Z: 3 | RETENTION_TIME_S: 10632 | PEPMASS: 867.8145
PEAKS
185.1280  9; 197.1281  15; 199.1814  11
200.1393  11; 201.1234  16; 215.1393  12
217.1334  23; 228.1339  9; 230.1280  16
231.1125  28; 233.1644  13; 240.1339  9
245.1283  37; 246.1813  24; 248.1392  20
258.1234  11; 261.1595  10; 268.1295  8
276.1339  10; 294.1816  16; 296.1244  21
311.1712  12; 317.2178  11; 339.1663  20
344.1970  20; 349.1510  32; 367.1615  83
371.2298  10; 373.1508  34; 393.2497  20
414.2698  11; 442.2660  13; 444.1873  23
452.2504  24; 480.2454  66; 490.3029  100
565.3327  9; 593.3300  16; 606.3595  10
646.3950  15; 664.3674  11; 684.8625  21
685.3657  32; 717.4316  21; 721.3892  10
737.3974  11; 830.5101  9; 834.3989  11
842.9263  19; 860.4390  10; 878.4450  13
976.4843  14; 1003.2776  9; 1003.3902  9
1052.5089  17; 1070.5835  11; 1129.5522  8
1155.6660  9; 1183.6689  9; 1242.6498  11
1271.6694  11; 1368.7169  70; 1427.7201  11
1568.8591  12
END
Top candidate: (-17.03)-QPSALIAGVTIAKPPVVAAAMAEDGIK
Certainty: very likely, 90%
Also possible: none found
Modifications: cyclisation to pyroglutamate on the N-terminus
Calculated mass: 2600.4248 Da
Protein match: DsrE/DsrF-like family protein (CT1007, Q8KDN8)
Residues the ladder does not order: Q1-S3, V9-K13, P15-V17, A20-D24, G25-K27
Annotation: internal-AGV = 228.1339; a3+ = 268.1295; internal-PPV = 294.1816; b3+ = 296.1244; y3+ = 317.2178; a4+ = 339.1663; b4-H2O+ = 349.1510; b4+ = 367.1615; internal-GVTI = 371.2298; internal-PPVV = 393.2497; internal-TIAK = 414.2698; a5+ = 452.2504; b5+ = 480.2454; a6+ = 565.3327; b6+ = 593.3300; b7+ = 664.3674; y14++ = 684.8625; y14++ isotope = 685.3657; b8+ = 721.3892; y8+ = 834.3989; y10+ = 976.4843; y13+ = 1271.6694; y14+ = 1368.7169

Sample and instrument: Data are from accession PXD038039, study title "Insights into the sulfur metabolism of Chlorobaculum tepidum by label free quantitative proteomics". Origin (species): Chlorobaculum tepidum TLS. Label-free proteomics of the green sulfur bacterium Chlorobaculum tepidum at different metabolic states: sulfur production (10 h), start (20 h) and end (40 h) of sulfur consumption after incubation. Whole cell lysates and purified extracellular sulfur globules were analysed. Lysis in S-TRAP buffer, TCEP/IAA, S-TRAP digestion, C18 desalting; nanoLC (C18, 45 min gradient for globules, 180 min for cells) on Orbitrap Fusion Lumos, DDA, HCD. Sample details: material: whole cell lysate; time: 40 hours post incubation. The digesting enzyme was trypsin. Fragmentation technique: HCD.